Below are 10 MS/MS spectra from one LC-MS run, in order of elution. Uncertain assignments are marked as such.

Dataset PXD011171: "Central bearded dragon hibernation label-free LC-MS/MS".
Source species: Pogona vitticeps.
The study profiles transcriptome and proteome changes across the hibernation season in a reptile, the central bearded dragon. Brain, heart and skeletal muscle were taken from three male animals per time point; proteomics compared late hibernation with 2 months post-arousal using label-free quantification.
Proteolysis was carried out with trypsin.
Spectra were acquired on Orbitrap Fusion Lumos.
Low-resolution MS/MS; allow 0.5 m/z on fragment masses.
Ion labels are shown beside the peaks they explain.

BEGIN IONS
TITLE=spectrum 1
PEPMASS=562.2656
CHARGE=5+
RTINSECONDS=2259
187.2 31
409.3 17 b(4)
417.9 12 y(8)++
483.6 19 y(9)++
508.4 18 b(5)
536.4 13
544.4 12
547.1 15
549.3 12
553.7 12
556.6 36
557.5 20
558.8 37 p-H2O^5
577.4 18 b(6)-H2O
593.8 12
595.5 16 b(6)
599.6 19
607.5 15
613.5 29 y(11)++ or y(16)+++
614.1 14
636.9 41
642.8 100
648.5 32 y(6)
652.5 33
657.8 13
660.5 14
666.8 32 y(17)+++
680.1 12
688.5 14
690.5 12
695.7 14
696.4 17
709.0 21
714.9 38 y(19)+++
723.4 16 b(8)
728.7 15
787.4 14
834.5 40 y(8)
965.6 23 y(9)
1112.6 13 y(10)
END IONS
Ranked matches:
  TVHAVSAGSC(+57.02)SNHNC(+57.02)LFMGEGSKKTK | 90%
Calculated mass: 2806.2949 Da
Error: -1.2 ppm
Protein: NAD(P)(+)--arginine ADP-ribosyltransferase (LOC110086466, A0A6J0UQT1)
Protein positions: 248-273
Precursor neutral mass: 2806.292 Da
Stretches of unproven order: T1-A4, C10-L16, G19-E20, G21-K26

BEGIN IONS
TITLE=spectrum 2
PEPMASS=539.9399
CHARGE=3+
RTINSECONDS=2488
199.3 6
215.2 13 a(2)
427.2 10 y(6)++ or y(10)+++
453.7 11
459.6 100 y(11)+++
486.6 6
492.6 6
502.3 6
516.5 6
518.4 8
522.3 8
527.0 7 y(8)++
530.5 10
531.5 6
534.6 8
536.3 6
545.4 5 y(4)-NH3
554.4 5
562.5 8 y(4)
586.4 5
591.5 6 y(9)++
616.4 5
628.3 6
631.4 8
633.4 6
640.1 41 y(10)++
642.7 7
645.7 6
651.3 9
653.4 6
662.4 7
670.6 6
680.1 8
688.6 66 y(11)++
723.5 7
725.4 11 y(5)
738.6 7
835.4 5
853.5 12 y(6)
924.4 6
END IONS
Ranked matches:
  ELPPEQAQYC(+57.02)VKR | 99%
Calculated mass: 1616.7981 Da
Error: -0.1 ppm
Protein: Alpha-actinin-2 isoform X1 (ACTN2, A0A6J0T6C4)
Protein positions: 854-866
Precursor neutral mass: 1616.798 Da
Stretches of unproven order: E1-L2, Q6-A7, C10-R13

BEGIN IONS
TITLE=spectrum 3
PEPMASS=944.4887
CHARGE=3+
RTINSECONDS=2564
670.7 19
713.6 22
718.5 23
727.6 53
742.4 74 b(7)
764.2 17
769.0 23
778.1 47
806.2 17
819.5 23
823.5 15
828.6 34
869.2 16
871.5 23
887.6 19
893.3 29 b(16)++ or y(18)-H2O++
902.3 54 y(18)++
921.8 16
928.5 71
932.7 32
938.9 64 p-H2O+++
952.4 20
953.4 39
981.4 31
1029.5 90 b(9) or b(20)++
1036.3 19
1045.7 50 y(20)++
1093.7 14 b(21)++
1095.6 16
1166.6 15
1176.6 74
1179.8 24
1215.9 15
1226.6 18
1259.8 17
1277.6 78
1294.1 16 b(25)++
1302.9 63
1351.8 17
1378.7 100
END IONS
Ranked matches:
  NQVTSPDRMLVVVC(+57.02)GEAGSGKSVITAR | 80%
  something unlisted | 20%
Precursor neutral mass: 2830.444 Da

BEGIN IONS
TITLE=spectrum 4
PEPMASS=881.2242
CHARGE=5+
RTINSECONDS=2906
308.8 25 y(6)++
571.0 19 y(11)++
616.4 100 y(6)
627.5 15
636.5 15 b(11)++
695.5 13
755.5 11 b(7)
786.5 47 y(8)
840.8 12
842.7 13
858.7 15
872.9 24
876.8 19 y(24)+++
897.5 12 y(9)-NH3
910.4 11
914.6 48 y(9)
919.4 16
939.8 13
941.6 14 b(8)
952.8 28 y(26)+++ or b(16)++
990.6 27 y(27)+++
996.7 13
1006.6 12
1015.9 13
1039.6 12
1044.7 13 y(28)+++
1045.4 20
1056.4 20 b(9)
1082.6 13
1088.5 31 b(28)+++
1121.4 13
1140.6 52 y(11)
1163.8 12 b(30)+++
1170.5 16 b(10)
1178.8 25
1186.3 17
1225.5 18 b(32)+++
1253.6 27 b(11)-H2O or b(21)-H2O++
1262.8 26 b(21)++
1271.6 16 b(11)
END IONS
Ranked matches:
  SLTNHSDWDNTYLDIEKPKEHPADKQAQPEQGLPEASGR | 90%
Calculated mass: 4401.0898 Da
Error: -1.2 ppm
Protein: Synaptopodin 2-like protein (SYNPO2L, A0A6J0TH30)
Protein positions: 395-433
Precursor neutral mass: 4401.085 Da
Stretches of unproven order: S1-D7, L13-I15, E16-H21, P22-Q28, P29-E30, P34-R39

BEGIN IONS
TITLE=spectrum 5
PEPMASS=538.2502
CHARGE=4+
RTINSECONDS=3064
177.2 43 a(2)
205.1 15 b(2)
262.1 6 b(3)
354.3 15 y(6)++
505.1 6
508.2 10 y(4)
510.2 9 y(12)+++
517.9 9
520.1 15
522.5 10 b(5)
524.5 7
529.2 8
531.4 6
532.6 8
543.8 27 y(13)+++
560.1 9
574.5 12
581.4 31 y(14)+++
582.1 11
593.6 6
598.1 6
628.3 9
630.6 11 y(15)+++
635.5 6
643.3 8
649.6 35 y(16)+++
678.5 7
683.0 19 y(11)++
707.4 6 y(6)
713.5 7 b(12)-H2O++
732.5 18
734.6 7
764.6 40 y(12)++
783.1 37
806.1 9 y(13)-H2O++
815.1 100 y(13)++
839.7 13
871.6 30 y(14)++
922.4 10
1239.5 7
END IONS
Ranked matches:
  GFGFITYC(+57.02)RPEDAKDAM(+15.99)R | 99%
Calculated mass: 2148.9721 Da
Error: -0.2 ppm
Protein: Cold-inducible RNA-binding protein-like (LOC110081132, A0A6J0U042)
Protein positions: 48-65
Precursor neutral mass: 2148.972 Da
Stretches of unproven order: G1-F2, C8-D12, A13-K14, D15-R18

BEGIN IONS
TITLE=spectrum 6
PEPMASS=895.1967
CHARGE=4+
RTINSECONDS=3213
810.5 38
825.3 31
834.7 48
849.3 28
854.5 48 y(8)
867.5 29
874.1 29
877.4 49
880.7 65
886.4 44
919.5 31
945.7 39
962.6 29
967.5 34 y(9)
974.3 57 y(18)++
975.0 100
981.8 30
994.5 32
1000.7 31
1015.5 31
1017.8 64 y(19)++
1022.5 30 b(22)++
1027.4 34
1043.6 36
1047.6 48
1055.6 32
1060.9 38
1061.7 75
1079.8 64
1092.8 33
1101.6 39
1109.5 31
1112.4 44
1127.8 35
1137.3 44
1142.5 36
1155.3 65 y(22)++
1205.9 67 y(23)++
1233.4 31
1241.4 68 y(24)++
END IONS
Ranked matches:
  TTSSATSSTSSVATSTSSGQLNRPNSIIGITSAYSR | 90%
Calculated mass: 3576.7503 Da
Error: +2.1 ppm
Protein: Protein phosphatase 1 regulatory subunit (PPP1R12A, A0ABM5GFJ5)
Protein positions: 773-808
Precursor neutral mass: 3576.758 Da
Stretches of unproven order: T1-V12, S15-S17, G19-N22, R23-I27, G29-R36

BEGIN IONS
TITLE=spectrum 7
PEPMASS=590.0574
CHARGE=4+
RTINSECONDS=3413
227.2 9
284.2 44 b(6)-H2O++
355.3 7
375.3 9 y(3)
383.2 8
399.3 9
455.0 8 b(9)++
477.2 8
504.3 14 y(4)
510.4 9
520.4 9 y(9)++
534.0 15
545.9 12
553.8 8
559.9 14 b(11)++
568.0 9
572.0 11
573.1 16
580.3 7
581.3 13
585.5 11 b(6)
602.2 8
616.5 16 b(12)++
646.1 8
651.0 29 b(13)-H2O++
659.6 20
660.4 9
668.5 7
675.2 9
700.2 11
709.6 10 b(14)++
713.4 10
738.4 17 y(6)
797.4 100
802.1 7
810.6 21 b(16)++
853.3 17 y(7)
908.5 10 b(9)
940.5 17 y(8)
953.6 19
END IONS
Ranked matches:
  VSGNVKHADPILSVSDFSELSR | 90%
Calculated mass: 2356.2023 Da
Error: -0.8 ppm
Protein: Thymopoietin isoform X1 (TMPO, A0A6J0ULL0)
Protein positions: 304-325
Precursor neutral mass: 2356.200 Da
Stretches of unproven order: V1-K6, H7-D9, P10-I11, F17-S18, L20-R22

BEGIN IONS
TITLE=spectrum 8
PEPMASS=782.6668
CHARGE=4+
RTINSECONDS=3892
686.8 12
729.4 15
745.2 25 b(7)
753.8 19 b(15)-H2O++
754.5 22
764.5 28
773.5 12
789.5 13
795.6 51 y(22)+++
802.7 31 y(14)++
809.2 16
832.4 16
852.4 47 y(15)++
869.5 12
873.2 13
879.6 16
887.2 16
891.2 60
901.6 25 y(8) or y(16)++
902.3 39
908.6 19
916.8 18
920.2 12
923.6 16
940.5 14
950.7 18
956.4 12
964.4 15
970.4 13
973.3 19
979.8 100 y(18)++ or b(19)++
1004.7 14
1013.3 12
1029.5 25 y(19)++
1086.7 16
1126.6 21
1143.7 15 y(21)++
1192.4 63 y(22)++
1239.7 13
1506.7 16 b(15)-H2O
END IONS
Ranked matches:
  GMSLNLEPDNVGVVVFGNDRLIKEGDIVK | 90%
Calculated mass: 3126.6383 Da
Error: -0.1 ppm
Protein: ATP synthase subunit alpha (ATP5F1A, A0ABM5FUJ3)
Protein positions: 104-132
Precursor neutral mass: 3126.638 Da
Stretches of unproven order: G1-E7, D9-N10, V11-V14, F16-K29

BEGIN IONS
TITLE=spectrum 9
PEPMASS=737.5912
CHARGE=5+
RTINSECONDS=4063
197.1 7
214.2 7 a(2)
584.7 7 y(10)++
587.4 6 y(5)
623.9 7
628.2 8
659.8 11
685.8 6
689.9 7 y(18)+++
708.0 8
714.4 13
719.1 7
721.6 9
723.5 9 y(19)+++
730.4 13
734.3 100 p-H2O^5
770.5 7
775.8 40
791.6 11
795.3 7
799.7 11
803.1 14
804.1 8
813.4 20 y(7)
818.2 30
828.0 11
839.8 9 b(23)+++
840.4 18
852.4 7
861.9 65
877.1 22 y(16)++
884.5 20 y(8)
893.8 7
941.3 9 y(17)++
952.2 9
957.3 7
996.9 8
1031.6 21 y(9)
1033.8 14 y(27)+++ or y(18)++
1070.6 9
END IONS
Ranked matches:
  QLSSGISEIRQTSETWKVALDVSHFAPEELVVK | 90%
Calculated mass: 3682.9206 Da
Error: -0.3 ppm
Protein: Heat shock protein beta-1 (HSPB1, A0A6J0UIY8)
Protein positions: 89-121
Precursor neutral mass: 3682.920 Da
Stretches of unproven order: Q1-E14, V18-S23, P27-E28, E29-K33

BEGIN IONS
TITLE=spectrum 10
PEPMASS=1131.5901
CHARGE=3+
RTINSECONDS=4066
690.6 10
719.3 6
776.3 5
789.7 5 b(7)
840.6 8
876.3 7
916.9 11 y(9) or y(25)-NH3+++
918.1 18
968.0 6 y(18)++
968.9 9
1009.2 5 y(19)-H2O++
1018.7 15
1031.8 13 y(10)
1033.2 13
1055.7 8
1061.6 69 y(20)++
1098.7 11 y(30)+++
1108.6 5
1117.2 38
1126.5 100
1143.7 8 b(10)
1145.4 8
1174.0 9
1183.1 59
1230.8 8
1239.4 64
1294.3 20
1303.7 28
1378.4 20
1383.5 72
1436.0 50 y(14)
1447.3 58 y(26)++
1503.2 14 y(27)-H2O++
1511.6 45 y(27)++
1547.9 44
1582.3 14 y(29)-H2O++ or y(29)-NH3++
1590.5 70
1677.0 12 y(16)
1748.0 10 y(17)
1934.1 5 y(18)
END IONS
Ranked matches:
  VLSAEEC(+57.02)QLIQSTWAKLGPHLDKVGGEALSR | 90%
Calculated mass: 3391.7558 Da
Error: -2.2 ppm
Protein: Hemoglobin subunit alpha-D-like (LOC110089112, A0A6J0V5V6)
Protein positions: 2-32
Precursor neutral mass: 3391.748 Da
Stretches of unproven order: L2-A4, E6-C7, Q8-I10, S12-T13, K16-L17, G18-L21, D22-R31